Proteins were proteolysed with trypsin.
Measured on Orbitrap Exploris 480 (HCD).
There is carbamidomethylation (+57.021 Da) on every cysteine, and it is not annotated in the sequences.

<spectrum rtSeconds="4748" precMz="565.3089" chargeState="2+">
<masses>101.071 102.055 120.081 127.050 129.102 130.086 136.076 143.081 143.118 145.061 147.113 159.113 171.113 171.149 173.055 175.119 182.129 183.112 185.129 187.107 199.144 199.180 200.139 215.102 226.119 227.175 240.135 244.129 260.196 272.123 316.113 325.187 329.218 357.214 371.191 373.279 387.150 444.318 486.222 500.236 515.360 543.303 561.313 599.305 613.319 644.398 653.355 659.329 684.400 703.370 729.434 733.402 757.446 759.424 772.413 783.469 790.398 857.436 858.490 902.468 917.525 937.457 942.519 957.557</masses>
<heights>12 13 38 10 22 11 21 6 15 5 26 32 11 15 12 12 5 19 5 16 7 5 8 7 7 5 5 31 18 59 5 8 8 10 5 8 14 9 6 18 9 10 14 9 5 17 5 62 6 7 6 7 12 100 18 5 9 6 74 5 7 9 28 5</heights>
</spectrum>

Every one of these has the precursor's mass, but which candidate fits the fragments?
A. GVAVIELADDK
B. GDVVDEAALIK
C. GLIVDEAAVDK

Candidate B: GDVVDEAALIK.

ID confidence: 99%
Ion assignments: 759.42 -> y7 | 858.49 -> y8 | 272.12 -> b3 | 244.13 -> a3 | 147.11 -> y1 | 129.10 -> y1-H2O | 260.20 -> y2 | 644.40 -> y6 | 187.11 -> int(DV-CO) | 171.15 -> int(VV-CO) | 387.15 -> int(DEAA) | 102.06 -> immonium E | 173.06 -> b2 | 130.09 -> y1-NH3 | 515.36 -> y5 | 444.32 -> y4 | 373.28 -> y3 | 199.14 -> int(VV) | 215.10 -> int(DV) | 143.08 -> int(AA) | 486.22 -> b5 | 145.06 -> a2 | 957.56 -> y9 | 371.19 -> b4 | 199.18 -> int(LI-CO) | 185.13 -> int(AL) | 316.11 -> int(DEA) | 227.18 -> int(LI)